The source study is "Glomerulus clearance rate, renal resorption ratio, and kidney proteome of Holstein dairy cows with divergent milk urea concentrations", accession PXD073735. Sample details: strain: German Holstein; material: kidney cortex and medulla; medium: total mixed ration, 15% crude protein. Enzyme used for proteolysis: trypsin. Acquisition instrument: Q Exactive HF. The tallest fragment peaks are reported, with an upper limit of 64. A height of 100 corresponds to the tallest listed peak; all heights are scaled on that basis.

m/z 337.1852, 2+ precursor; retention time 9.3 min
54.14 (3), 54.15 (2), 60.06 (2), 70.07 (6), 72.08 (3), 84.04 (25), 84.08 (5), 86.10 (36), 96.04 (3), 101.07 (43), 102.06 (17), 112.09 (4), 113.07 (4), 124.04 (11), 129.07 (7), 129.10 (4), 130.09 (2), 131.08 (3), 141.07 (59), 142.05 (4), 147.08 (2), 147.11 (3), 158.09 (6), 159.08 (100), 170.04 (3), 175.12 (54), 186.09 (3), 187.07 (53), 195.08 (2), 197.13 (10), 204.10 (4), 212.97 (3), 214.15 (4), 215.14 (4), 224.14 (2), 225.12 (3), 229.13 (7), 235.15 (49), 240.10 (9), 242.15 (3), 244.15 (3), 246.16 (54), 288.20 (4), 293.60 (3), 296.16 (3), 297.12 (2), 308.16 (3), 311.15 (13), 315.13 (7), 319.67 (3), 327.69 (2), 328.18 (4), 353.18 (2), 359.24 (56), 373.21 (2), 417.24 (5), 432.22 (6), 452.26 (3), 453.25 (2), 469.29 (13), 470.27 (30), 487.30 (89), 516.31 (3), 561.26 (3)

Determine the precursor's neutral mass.
Result 672.356 Da; calc: (m/z − 1.00728) × 2.

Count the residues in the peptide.
It has 7 residues.

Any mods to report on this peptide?
Yes, specifically acetylation on the N-terminus.

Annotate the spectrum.
  86.10 L/I immonium
  101.07 internal AG-CO
  112.09 R-NH3 immonium
  129.07 internal AG
  158.09 y1-NH3
  159.08 a2
  175.12 y1
  187.07 b2
  229.13 y2-NH3
  240.10 b3-H2O
  242.15 internal AGL
  244.15 y5 2+
  246.16 y2
  297.12 b4-H2O
  315.13 b4
  328.18 p-H2O 2+
  359.24 y3
  470.27 y5-NH3
  487.30 y5

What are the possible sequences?
[+42.0106]-GSAGLAR - good

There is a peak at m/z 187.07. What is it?
The ion b2 gives the peak at m/z 187.07; it corresponds to the first 2 residues (GS), charge 1+.